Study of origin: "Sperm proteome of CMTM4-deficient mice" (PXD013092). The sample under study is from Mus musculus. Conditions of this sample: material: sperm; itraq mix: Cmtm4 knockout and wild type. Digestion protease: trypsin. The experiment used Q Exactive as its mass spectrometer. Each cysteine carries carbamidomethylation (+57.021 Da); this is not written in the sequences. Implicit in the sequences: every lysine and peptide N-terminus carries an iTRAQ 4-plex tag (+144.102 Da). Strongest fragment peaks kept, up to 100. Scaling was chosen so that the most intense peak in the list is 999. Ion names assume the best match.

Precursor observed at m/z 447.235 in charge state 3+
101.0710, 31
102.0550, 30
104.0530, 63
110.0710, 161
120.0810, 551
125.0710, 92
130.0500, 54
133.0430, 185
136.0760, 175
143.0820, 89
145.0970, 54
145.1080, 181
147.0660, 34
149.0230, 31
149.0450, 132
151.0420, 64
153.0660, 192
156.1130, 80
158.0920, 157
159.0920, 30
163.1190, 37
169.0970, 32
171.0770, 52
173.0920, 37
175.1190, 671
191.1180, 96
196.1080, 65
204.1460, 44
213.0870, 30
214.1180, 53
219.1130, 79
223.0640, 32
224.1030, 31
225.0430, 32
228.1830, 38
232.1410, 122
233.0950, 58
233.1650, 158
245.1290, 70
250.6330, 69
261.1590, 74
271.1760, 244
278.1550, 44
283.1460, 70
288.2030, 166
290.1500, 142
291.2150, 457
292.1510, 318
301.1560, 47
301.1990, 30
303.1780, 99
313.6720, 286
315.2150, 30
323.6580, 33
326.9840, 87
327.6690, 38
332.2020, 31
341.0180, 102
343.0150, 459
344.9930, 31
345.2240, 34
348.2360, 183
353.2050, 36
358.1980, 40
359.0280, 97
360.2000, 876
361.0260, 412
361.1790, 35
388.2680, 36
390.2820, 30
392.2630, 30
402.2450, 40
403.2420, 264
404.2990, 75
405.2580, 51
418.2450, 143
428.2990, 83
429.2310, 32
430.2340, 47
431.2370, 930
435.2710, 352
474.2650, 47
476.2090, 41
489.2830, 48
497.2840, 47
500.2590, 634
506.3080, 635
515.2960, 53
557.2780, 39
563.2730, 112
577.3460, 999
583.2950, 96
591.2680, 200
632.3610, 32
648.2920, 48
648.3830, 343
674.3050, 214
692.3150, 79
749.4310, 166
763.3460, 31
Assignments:
175.12 y1+ +R
288.20 y2+ +L
435.27 y3+ +F
506.31 y4+ +A
577.35 y5+ +A
648.38 y6+ +A
749.43 y7+ +T
232.14 b1+ +S
303.18 b2+ +A
360.20 b3+ +G
431.24 b4+ +A
591.27 b5+ +C
692.32 b6+ +T
763.35 b7+ +A
158.09 y1-NH3+
271.18 y2-NH3+
418.25 y3-NH3+
489.28 y4-NH3+
674.31 b6-H2O+
204.15 a1+
332.20 a3+
403.24 a4+
563.27 a5+
143.08 int. AA
145.10 int. TA-CO
173.09 int. TA
191.12 int. AF-CO
214.12 int. AAA
219.11 int. AF
233.17 int. FL-CO
261.16 int. FL
290.15 int. AAF
120.08 Imm-F
133.04 Imm-C(cam)
145.11 cleaved tag
Possible sequences:
* SAGACTAAAFLR (very high, 99%)
Modifications: only the fixed ones; Formula: C54[13C]3H94N17[15N]O17S; Calculated mass: 1338.6836 Da; Intensity explained: 59%; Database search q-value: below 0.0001; Residues the ladder does not order: none